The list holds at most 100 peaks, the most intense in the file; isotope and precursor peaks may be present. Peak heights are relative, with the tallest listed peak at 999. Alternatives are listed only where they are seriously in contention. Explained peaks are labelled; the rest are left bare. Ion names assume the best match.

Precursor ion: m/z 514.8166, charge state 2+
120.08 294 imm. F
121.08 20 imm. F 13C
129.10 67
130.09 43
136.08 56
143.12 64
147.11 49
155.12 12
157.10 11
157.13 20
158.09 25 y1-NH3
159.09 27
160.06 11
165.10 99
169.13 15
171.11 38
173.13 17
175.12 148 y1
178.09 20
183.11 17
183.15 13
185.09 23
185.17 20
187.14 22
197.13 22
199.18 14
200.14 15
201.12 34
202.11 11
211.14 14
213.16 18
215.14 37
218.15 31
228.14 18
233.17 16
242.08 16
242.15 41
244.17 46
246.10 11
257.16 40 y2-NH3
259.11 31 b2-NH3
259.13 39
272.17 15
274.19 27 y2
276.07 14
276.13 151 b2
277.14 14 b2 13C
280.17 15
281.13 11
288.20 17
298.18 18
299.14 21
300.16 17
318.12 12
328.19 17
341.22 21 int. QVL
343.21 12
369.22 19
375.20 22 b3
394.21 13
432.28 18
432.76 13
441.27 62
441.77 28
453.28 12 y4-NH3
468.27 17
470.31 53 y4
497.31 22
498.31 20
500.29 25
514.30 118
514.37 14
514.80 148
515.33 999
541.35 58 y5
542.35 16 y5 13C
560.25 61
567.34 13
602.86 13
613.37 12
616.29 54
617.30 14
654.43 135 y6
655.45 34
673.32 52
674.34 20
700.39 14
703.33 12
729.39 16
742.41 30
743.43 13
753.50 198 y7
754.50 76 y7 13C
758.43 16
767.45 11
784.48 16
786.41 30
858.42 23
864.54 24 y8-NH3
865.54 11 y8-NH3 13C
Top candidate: FQVLAPVVR
Match confidence: 99%
PTMs: none; Formula: C49H81N13O11; Theoretical neutral mass: 1027.6179 Da; Cleavages seen: 6 of 8; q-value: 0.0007; Stretches of unproven order: F1-Q2, P6-V7

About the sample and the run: Proteins were proteolysed with trypsin. Instrument and fragmentation method: Q Exactive HF, HCD.